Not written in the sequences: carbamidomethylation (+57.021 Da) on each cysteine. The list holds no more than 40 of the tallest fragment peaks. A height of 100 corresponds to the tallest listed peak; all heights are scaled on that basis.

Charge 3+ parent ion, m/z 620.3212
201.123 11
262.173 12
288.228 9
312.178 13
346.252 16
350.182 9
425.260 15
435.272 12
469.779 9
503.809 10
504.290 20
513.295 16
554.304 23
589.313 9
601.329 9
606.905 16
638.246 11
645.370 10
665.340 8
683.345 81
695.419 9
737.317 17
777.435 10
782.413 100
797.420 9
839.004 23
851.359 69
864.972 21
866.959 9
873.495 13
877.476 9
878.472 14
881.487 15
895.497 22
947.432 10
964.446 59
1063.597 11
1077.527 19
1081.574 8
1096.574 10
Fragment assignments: 312.178 y_2 +HR | 425.260 y_3 +I | 554.304 y_4 +E | 683.345 y_5 +E | 782.413 y_6 +V | 895.497 y_7 +L | 638.246 b_5 | 737.317 b_6 +V | 851.359 b_7 +N | 964.446 b_8 +L | 1077.527 b_9 +L | 665.340 y_5-H2O | 877.476 y_7-H2O | 878.472 y_7-NH3
Interpretation: (carb)-NVDHEVNLLVEEIHR
Probability: 90%
Modifications: carbamylation on the N-terminus
Calculated monoisotopic mass: 1857.9333 Da
Precursor error: +4.5 ppm
Cleavages seen: 9 of 14
Protein: Costars family protein ABRACL (ABRACL, Q9P1F3)
Position in protein: 2-16
Organism: Homo sapiens
Observed mass: 1857.942 Da
Residues whose order the peaks leave open: N1-E5, H14-R15

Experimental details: Derived from Homo sapiens. Sample details: strain: BT-474; material: cultured breast cancer cells; extract: full proteome, hydrophilic strong anion exchange fractionation; fraction: 18. Digestion of the proteins employed trypsin. The fragments were produced by HCD.